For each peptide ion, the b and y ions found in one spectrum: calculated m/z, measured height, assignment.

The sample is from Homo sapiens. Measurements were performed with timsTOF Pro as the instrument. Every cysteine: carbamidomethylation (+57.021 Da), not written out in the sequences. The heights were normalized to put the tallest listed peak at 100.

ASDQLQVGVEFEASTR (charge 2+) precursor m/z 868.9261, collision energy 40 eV
402.162|30.93 b4,515.246|61.87 b5,
563.278|50.00 y5,643.305|38.13 b6,
742.373|59.28 b7,799.394|31.96 b8,
839.389|40.21 y7,898.463|22.17 b9,
938.458|53.08 y8,995.479|100.00 y9,
1027.505|48.46 b10,1094.548|9.28 y10,
1222.606|11.85 y11

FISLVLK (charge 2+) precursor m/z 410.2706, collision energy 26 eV
260.197|57.67 y2,261.160|28.56 b2,
348.192|36.23 b3,359.265|46.44 y3,
461.276|47.95 b4,472.349|35.21 y4,
559.381|92.33 y5,672.465|100.00 y6

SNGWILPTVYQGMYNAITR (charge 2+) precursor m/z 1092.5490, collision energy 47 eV
445.183|62.74 b4,460.288|64.70 y4,
558.267|100.00 b5,574.331|20.91 y5,
671.351|69.29 b6,868.435|41.19 y7,
925.456|30.71 y8,1216.578|29.42 y10,
1259.642|48.36 b11,1513.747|7.19 y13,
1626.831|33.33 y14

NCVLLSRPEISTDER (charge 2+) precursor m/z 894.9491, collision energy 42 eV
304.162|78.96 y2,600.317|64.21 b5,
687.349|75.78 b6,720.352|100.00 y6,
946.448|20.00 y8,1069.546|51.56 b9,
1485.737|36.84 b13

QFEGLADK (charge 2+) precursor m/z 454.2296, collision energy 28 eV
262.140|68.80 y2,333.177|11.79 y3,
503.282|100.00 y5,632.325|68.80 y6,
761.346|42.97 b7,779.393|30.03 y7

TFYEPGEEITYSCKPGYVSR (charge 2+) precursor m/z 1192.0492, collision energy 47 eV
262.151|92.63 y2,412.187|81.15 b3,
541.229|73.78 b4,581.304|60.64 y5,
678.357|43.43 y6,806.452|38.53 y7,
824.346|100.00 b7,966.483|46.73 y8,
1053.515|90.97 y9,1066.473|31.15 b9,
1430.710|17.21 y12

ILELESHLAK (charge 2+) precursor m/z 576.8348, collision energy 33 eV
218.150|69.48 y2,227.175|77.88 b2,
468.293|44.26 y4,684.367|100.00 y6,
685.377|6.87 b6,797.452|46.56 y7,
822.436|83.20 b7,926.494|97.71 y8,
1039.578|72.51 y9

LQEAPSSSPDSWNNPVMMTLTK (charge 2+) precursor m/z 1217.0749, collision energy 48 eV
442.230|80.57 b4,539.282|80.57 b5,
593.333|61.18 y5,713.346|100.00 b7,
724.373|79.59 y6,800.378|79.59 b8,
920.494|100.00 y8,1012.458|43.70 b10,
1421.692|50.49 y12

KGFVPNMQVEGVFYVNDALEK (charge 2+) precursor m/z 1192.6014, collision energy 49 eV
432.261|55.18 b4,575.304|80.47 y5,
689.346|97.71 y6,788.415|72.41 y7,
1130.566|100.00 b10,1695.856|48.27 b15

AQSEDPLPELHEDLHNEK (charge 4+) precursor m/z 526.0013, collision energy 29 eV
264.132|81.35 y4++,276.155|100.00 y2,
390.198|43.33 y3,416.178|6.00 b4,
511.239|94.68 y8++,527.257|60.64 y4,
531.205|52.00 b5,567.781|58.01 y9++,
628.257|41.99 b6,632.302|66.65 y10++,
640.341|47.34 y5,680.828|43.99 y11++,
737.370|91.99 y12++,755.368|66.65 y6,
785.897|81.35 y13++,884.411|46.66 y7,
1021.470|37.99 y8,1134.554|16.66 y9,
1263.596|64.01 y10

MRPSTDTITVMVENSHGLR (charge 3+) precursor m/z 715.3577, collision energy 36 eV
288.203|23.17 y2,344.658|26.44 b6++,
345.224|52.64 y3,395.182|35.77 b7++,
406.704|49.63 y7++,451.724|25.95 b8++,
456.238|16.13 y8++,472.234|22.41 b4,
502.247|53.91 b9++,521.759|31.23 y9++,
551.782|47.85 b10++,569.315|16.88 y5,
571.293|14.86 y10++,573.281|24.44 b5,
617.302|5.04 b11++,621.817|39.55 y11++,
666.836|25.68 b12++,678.359|25.95 y12++,
683.358|48.36 y6,688.308|47.36 b6,
728.882|15.11 y13++,789.356|22.67 b7,
812.401|74.80 y7,900.424|11.58 b16++,
902.440|57.18 b8,911.469|100.00 y8,
928.962|16.13 y17++,985.477|49.37 b18++,
1003.488|58.45 b9,1042.510|41.55 y9,
1102.556|9.32 b10,1141.578|16.37 y10,
1233.597|14.86 b11,1242.626|18.90 y11

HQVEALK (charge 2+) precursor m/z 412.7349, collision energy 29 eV
260.197|100.00 y2,266.125|79.69 b2,
365.193|82.91 b3,494.236|73.19 b4,
559.345|55.27 y5,565.273|77.25 b5,
678.357|29.27 b6,687.404|15.44 y6